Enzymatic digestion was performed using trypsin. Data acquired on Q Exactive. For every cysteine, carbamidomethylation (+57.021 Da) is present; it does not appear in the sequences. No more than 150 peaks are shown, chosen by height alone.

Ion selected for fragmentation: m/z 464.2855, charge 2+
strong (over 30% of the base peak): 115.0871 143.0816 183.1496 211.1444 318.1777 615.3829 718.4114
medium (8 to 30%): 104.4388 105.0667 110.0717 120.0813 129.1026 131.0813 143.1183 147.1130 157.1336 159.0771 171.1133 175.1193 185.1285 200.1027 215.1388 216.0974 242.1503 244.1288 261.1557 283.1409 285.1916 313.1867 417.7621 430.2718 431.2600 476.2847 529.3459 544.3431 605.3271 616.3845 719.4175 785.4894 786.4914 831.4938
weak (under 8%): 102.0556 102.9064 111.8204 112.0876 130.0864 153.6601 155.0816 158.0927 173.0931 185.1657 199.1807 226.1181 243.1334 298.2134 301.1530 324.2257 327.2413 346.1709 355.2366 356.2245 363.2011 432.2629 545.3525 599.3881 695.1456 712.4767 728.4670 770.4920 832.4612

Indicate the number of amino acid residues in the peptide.
The peptide has 10 residues.

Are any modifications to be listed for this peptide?
None.

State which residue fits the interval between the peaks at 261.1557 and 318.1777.
The two peaks differ by 57.0220; this matches glycine (G), residue mass 57.0215.

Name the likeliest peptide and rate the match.
AAGLALLGNK
Confidence in the match: 99%
Other candidates: none

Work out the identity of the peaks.
  115.0871 a2
  129.1026 y1-H2O
  130.0864 y1-NH3
  143.0816 b2
  147.1130 y1
  200.1027 b3
  242.1503 int(AGL)
  244.1288 y2-NH3
  261.1557 y2
  285.1916 a4
  298.2134 int(LAL)
  301.1530 y3-NH3
  313.1867 b4
  318.1777 y3
  355.2366 int(GLAL)
  356.2245 y7-NH3++
  431.2600 y4
  432.2629 y4 M+1
  544.3431 y5
  615.3829 y6
  616.3845 y6 M+1
  728.4670 y7
  785.4894 y8
  786.4914 y8 M+1

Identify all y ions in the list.
y1, y2, y3, y4, y5, y6, y7 and y8.

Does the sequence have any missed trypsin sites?
None present.

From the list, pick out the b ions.
b2, b3 and b4.

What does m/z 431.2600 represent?
m/z 431.2600 corresponds to y4, i.e. the last 4 residues (LGNK), charge 1+.